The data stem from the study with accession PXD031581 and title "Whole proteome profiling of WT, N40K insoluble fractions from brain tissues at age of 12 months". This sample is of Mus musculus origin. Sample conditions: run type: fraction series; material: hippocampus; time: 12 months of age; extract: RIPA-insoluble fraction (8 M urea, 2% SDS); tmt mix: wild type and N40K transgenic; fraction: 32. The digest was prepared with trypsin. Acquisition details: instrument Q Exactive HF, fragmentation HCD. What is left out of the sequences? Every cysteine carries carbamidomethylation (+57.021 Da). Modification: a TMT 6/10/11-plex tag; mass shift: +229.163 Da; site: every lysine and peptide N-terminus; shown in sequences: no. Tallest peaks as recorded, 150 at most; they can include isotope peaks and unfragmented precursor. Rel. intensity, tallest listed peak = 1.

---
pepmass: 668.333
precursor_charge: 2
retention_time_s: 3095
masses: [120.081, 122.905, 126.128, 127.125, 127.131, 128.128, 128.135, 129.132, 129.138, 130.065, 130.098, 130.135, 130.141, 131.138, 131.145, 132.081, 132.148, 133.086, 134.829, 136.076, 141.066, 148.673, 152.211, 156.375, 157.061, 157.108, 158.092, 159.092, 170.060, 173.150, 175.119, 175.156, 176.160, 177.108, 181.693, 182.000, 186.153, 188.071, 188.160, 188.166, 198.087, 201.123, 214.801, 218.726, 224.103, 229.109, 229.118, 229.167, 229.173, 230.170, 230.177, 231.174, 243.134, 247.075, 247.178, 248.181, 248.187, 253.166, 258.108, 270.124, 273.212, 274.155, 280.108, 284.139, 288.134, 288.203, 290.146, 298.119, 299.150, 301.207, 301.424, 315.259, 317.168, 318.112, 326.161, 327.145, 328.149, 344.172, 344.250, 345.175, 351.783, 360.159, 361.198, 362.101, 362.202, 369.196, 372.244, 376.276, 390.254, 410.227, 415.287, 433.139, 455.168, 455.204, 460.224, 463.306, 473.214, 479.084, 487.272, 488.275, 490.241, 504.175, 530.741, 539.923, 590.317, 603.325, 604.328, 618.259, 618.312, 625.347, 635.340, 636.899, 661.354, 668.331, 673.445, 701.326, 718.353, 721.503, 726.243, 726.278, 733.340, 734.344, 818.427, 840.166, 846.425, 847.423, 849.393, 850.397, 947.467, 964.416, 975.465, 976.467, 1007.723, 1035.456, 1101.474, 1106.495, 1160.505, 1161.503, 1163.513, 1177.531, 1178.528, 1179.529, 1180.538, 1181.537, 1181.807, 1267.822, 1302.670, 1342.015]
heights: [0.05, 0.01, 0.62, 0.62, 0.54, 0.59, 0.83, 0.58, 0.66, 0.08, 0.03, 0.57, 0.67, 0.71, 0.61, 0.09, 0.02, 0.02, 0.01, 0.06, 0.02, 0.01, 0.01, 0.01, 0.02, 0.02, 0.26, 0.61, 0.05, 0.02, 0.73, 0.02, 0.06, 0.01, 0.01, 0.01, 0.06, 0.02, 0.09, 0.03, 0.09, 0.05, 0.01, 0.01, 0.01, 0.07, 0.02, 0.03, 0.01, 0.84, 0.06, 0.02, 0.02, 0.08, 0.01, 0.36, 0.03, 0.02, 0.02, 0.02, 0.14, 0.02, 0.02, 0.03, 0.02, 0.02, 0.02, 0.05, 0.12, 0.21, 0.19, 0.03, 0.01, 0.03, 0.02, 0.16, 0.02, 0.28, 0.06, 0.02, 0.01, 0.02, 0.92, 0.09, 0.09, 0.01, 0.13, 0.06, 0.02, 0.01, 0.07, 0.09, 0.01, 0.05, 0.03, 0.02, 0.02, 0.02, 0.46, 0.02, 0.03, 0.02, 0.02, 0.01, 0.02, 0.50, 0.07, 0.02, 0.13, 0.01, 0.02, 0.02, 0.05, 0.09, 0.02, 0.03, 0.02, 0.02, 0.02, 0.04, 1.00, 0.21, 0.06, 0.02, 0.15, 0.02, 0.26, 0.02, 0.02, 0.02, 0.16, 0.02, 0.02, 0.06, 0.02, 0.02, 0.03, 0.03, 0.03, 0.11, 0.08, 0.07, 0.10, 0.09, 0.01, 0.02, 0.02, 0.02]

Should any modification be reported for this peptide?
No.

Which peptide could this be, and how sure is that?
AADMDLEWR - 0.99

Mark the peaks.
175.119 y1+, 361.198 y2+, 490.241 y3+, 603.325 y4+, 718.353 y5+, 849.393 y6+, 964.416 y7+, 1035.456 y8+, 301.207 b1+, 372.244 b2+, 487.272 b3+, 618.312 b4+, 733.340 b5+, 846.425 b6+, 975.465 b7+, 157.108 y1-H2O+, 158.092 y1-NH3+, 344.172 y2-NH3+, 473.214 y3-NH3+, 701.326 y5-NH3+, 273.212 a1+, 344.250 a2+, 590.317 a4+, 818.427 a6+, 947.467 a7+, 668.331 precursor++, 201.123 int. DL-CO, 229.118 int. DL, 243.134 int. LE, 247.075 int. DM, 318.112 int. ADM, 360.159 int. MDL, 362.101 int. DMD, 433.139 int. ADMD, 159.092 imm W, 230.170 intact tag, 126.128 reporter ion, 127.125 reporter ion, 127.131 reporter ion, 128.128 reporter ion, 128.135 reporter ion, 129.132 reporter ion, 129.138 reporter ion, 130.135 reporter ion, 130.141 reporter ion, 131.138 reporter ion, 131.145 reporter ion, 132.148 reporter ion 13C, 231.174 intact tag 13C, 345.175 y2-NH3+ 13C, 362.202 y2+ 13C, 488.275 b3+ 13C, 604.328 y4+ 13C, 734.344 b5+ 13C, 847.423 b6+ 13C, 850.397 y6+ 13C, 976.467 b7+ 13C

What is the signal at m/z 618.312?
Identity of m/z 618.312: b4+ - the first 4 residues (AADM), charge 1+.

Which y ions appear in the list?
y1, y2, y3, y4, y5, y6, y7 and y8.

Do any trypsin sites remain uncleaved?
The peptide contains none.